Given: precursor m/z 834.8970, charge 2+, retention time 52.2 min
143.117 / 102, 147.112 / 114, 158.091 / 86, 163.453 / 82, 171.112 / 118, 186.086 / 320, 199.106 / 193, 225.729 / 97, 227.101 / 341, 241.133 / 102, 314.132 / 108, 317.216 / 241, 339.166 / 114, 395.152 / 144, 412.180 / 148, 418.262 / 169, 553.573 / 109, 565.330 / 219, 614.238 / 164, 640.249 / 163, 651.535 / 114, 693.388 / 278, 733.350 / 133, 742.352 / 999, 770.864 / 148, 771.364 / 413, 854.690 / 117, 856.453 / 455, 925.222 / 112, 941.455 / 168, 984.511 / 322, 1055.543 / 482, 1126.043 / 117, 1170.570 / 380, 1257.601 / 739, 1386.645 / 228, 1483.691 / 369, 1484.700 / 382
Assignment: (cam)-AGPESDAQYQFTGIK - 85%
Formula: C73H109N19O26
Calculated mass: 1667.7791 Da
Mass error: +0.2 ppm
Matched intensity: 80%
Bond coverage: 13 of 14
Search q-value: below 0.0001
Taxon: Homo sapiens
Precursor neutral mass: 1667.779 Da
Order taken from the database: G13-I14
Ions assigned:
- 143.117: int GI-CO
- 147.112: y1
- 158.091: a2
- 171.112: int GI
- 186.086: b2
- 199.106: int PE-CO
- 227.101: int PE
- 314.132: int PES
- 317.216: y3
- 412.180: b4
- 418.262: y4
- 565.330: y5
- 614.238: b6
- 693.388: y6
- 733.350: y13-H2O^2
- 742.352: y13^2
- 770.864: y14^2
- 856.453: y7
- 984.511: y8
- 1055.543: y9
- 1170.570: y10
- 1257.601: y11
- 1386.645: y12
- 1483.691: y13
- 1484.700: y13 isotope

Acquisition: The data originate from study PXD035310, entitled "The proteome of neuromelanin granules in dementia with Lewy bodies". Species of origin: Homo sapiens. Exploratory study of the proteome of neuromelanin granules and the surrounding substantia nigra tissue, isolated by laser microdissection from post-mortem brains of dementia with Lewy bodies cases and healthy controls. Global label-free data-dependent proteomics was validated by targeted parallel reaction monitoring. Digestion enzyme: trypsin. The peptide ions were fragmented by HCD; the mass spectrometer was Orbitrap Fusion Lumos.